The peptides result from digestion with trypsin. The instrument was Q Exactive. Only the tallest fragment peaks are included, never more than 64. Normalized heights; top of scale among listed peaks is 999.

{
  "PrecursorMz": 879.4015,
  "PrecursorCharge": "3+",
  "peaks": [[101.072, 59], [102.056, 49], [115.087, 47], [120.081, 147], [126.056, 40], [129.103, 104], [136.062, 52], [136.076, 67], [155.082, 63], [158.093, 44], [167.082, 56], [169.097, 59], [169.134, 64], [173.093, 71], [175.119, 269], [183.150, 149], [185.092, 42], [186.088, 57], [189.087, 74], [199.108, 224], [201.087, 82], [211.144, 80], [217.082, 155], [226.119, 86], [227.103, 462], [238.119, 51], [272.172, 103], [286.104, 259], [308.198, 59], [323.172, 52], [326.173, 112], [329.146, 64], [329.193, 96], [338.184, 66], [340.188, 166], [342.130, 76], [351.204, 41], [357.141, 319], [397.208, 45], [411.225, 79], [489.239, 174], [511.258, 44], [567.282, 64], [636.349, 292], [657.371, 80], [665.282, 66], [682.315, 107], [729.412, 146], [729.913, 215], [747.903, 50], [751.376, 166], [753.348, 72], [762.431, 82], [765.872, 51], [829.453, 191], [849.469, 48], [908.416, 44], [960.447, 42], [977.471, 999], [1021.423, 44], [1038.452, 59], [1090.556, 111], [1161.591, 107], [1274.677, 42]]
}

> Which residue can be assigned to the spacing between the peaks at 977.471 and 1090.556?
The observed gap, 113.085, agrees with the residue mass of leucine or isoleucine (L/I), 113.084.

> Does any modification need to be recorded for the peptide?
Yes, list phosphorylation on S3.

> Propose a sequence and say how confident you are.
SES(ph)APIDANGNPELALPEDANIYR (0.95)

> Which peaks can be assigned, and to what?
| m/z | ion |
|---|---|
| 102.06 | Imm-E |
| 136.08 | Imm-Y |
| 158.09 | y1-17 |
| 169.10 | internal AP |
| 175.12 | y1 |
| 183.15 | internal PI-28 |
| 186.09 | internal AN |
| 189.09 | a2 |
| 199.11 | internal PE-28 |
| 211.14 | internal PI |
| 217.08 | b2 |
| 227.10 | internal PE |
| 286.10 | b3-98 |
| 326.17 | internal PID |
| 338.18 | y2 |
| 340.19 | internal PEL |
| 342.13 | internal PED |
| 357.14 | b4-98 |
| 397.21 | internal APID |
| 411.23 | internal PELA |
| 489.24 | y8^2 |
| 567.28 | b6-98 |
| 636.35 | y5 |
| 751.38 | y6 |
| 753.35 | b8-98 |
| 960.45 | y8-17 |
| 977.47 | y8 |
| 1038.45 | b11-98 |
| 1090.56 | y9 |
| 1161.59 | y10 |
| 1274.68 | y11 |

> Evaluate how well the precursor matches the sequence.
We calculate m/z 879.4007, so the error is +0.9 ppm.

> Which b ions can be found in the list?
b2.

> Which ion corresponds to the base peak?
The peak at m/z 977.471 belongs to y8, i.e. the last 8 residues (PEDANIYR), charge 1+.